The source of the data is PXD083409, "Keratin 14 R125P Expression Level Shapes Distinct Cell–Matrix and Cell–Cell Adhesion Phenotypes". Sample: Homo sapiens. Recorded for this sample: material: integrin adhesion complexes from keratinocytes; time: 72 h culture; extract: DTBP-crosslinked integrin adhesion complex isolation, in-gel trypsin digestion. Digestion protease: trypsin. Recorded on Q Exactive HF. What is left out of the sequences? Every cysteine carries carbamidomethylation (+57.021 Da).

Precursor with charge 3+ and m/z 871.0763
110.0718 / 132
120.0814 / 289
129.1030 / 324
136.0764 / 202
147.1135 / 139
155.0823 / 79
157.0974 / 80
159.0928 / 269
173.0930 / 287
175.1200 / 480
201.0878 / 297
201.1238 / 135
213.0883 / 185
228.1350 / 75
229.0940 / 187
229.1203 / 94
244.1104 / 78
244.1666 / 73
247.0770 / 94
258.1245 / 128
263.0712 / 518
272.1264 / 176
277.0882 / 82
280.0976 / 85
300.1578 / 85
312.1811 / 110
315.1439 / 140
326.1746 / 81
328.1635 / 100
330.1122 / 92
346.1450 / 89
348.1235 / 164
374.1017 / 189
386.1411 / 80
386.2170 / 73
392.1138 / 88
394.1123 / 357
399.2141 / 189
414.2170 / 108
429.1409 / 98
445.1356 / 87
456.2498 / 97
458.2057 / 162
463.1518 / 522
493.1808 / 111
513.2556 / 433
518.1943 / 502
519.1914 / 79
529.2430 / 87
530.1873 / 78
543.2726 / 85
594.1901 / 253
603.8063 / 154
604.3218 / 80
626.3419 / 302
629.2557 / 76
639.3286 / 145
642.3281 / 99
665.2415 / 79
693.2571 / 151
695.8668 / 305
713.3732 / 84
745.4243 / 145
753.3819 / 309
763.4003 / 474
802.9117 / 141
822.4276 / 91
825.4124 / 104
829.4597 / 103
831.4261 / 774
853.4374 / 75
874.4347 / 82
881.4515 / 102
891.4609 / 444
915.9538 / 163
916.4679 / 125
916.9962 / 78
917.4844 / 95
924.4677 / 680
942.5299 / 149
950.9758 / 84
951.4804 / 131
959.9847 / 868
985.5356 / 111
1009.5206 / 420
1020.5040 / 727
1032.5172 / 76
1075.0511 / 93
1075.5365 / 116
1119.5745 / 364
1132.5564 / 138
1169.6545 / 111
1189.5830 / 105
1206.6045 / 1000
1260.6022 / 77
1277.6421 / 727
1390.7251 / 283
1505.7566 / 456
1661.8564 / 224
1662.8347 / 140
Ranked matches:
1. AEM(ox)DMVAWGVDLASVEQHINSHR (high)
Modifications: oxidation on M3 | Formula: C110H171N33O37S2 | Mass error: +4.4 ppm | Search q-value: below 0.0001 | Source protein: Desmoplakin (DSP, P15924) | Residues: 200-222 | Order not shown by the fragments: A1-E2
Ion assignments: 175.1200 = y1 | 312.1811 = y2 | 399.2141 = y3 | 513.2556 = y4 | 626.3419 = y5 | 763.4003 = y6 | 891.4609 = y7 | 1020.5040 = y8 | 1119.5745 = y9 | 1206.6045 = y10 | 603.8063 = y10++ | 1277.6421 = y11 | 639.3286 = y11++ | 1390.7251 = y12 | 695.8668 = y12++ | 1505.7566 = y13 | 753.3819 = y13++ | 802.9117 = y14++ | 1661.8564 = y15 | 831.4261 = y15++ | 924.4677 = y16++ | 959.9847 = y17++ | 1009.5206 = y18++ | 1132.5564 = y20++ | 201.0878 = b2 | 348.1235 = b3 | 463.1518 = b4 | 594.1901 = b5 | 693.2571 = b6 | 874.4347 = y7-NH3 | 1189.5830 = y10-NH3 | 822.4276 = y15-H2O++ | 915.9538 = y16-NH3++ | 950.9758 = y17-H2O++ | 951.4804 = y17-NH3++ | 330.1122 = b3-H2O | 173.0930 = a2 | 129.1030 = internal GV-CO | 157.0974 = internal GV | 201.1238 = internal DL-CO | 228.1350 = internal IN | 229.1203 = internal DL | 244.1104 = internal WG | 247.0770 = internal DM | 258.1245 = internal AW | 263.0712 = internal M(ox)D | 272.1264 = internal GVD | 277.0882 = internal EM(ox) | 300.1578 = internal DLA | 346.1450 = internal DMV | 374.1017 = internal EM(ox)D-H2O | 392.1138 = internal EM(ox)D | 394.1123 = internal M(ox)DM | 414.2170 = internal VAWG | 458.2057 = internal WGVD | 493.1808 = internal M(ox)DMV | 110.0718 = Imm-H | 159.0928 = Imm-W